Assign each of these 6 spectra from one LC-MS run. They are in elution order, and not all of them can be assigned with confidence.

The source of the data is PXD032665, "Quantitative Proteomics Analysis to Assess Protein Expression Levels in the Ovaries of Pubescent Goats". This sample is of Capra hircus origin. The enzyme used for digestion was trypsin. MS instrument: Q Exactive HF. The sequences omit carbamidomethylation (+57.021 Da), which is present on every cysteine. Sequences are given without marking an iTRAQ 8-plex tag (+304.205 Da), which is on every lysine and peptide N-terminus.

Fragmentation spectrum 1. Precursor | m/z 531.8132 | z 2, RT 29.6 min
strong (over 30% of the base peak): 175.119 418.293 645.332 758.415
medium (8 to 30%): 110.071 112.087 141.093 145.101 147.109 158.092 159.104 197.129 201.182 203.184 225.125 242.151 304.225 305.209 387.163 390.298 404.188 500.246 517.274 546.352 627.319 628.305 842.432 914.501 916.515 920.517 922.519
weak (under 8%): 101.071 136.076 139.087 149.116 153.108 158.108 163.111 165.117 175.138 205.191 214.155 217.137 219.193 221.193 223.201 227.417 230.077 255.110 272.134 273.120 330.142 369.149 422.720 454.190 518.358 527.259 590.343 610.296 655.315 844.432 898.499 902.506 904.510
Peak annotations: 101.07 -> immonium Q, 112.09 -> immonium R-NH3, 158.09 -> y1-NH3+, 175.12 -> y1+, 214.16 -> internal-QI-CO, 230.08 -> internal-GGD, 242.15 -> internal-QI, 272.13 -> y2-H2O+, 273.12 -> y2-NH3+, 330.14 -> y3-NH3+, 387.16 -> y4-NH3+, 390.30 -> a1+, 404.19 -> y4+, 418.29 -> b1+, 500.25 -> y5-NH3+, 517.27 -> y5+, 518.36 -> a2+, 546.35 -> b2+, 627.32 -> y6-H2O+, 628.31 -> y6-NH3+, 645.33 -> y6+
Best candidate: IQIGGDR - 60%

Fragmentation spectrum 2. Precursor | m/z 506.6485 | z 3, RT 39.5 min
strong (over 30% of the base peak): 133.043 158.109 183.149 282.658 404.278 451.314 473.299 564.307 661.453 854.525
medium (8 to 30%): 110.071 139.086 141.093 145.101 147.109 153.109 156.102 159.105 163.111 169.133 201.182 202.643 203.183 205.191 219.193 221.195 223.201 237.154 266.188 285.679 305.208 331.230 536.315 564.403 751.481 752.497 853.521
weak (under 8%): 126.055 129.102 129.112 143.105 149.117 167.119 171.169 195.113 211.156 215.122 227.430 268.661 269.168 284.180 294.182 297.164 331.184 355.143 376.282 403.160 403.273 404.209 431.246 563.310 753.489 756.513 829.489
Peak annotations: 133.04 -> immonium C(cam), 294.18 -> internal-PPV, 305.21 -> tag ion, 331.23 -> y3++, 355.14 -> internal-CPP, 376.28 -> a1+, 404.28 -> b1+, 451.31 -> y1+, 536.32 -> a2+, 564.31 -> b2+, 564.40 -> y2+, 661.45 -> y3+
Best candidate: VCPPVPIK - 70%

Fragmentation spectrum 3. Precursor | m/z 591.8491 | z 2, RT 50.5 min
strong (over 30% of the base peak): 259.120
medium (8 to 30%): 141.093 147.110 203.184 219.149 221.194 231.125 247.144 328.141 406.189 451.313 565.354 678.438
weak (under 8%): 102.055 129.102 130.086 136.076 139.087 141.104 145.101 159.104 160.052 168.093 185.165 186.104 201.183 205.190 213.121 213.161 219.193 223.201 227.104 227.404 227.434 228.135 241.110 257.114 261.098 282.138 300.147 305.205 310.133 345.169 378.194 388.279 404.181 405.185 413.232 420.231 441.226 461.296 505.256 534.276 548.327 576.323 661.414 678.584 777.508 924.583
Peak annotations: no assignments
Best candidate: no peptide assigned

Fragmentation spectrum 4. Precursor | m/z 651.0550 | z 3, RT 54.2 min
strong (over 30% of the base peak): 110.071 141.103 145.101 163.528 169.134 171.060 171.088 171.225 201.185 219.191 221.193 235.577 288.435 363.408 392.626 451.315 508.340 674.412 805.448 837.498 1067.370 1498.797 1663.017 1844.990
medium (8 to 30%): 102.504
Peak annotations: no assignments
Best candidate: unknown

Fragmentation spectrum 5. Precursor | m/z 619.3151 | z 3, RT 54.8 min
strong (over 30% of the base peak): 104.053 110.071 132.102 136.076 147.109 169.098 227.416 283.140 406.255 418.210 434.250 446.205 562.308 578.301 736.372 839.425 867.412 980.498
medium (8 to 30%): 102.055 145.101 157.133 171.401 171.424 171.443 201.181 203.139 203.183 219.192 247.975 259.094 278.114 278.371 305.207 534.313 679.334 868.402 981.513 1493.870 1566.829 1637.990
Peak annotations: 102.06 -> immonium E, 104.05 -> immonium M, 132.10 -> y1+, 136.08 -> immonium Y, 203.14 -> y2+, 283.14 -> internal-PAN, 406.26 -> b1+, 578.30 -> b3+, 736.37 -> b5+, 867.41 -> b6+, 980.50 -> b7+
Best candidate: TGDTGMLPANYVEAI - 90%
Elemental formula: C74[13C]7H130N19[15N]O27S | Bonds covered: 7 of 14 | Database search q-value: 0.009 | Residues whose order the peaks leave open: G2-D3, T4-G5, P8-E13

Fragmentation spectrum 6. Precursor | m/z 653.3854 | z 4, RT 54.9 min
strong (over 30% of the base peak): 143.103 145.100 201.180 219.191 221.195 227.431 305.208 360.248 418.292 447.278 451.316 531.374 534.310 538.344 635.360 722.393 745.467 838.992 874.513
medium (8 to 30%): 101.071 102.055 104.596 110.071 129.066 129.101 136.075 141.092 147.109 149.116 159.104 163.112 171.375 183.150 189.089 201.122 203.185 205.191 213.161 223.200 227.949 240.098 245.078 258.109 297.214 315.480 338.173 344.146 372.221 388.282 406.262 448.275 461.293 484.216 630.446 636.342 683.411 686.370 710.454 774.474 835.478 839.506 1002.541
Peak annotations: no assignments
Best candidate: unidentified